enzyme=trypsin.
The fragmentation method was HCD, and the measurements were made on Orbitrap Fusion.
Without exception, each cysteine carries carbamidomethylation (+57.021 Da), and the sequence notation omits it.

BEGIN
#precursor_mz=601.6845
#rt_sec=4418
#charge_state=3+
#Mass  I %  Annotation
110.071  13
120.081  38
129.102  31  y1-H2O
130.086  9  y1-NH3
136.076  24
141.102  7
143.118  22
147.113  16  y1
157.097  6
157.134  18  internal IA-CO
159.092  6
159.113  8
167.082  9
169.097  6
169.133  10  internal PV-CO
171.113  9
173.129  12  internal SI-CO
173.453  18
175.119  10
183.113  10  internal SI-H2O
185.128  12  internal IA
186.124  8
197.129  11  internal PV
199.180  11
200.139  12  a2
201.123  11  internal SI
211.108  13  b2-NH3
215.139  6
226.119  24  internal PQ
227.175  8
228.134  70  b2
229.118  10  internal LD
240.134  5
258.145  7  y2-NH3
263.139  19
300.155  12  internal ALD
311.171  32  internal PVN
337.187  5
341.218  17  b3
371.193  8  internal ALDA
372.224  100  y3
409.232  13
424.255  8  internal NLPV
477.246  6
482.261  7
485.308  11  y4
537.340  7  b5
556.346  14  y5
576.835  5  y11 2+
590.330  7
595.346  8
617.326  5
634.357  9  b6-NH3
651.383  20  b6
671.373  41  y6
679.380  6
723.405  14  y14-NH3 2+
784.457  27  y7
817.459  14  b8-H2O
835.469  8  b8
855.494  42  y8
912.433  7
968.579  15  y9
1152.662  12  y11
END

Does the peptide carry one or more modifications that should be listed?
No, none to report.

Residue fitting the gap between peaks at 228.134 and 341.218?
Between the peaks lies a gap of 113.084, matching leucine or isoleucine (L/I), for which the residue mass is 113.084.

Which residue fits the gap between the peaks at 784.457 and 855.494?
The gap is 71.037, which matches alanine (A), residue mass 71.037.

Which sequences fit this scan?
  LNLPVNPSIALDALPQK (prob. 99%)

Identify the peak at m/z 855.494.
m/z 855.494 is assigned as y8, that is, the last 8 residues (ALDALPQK), charge 1+.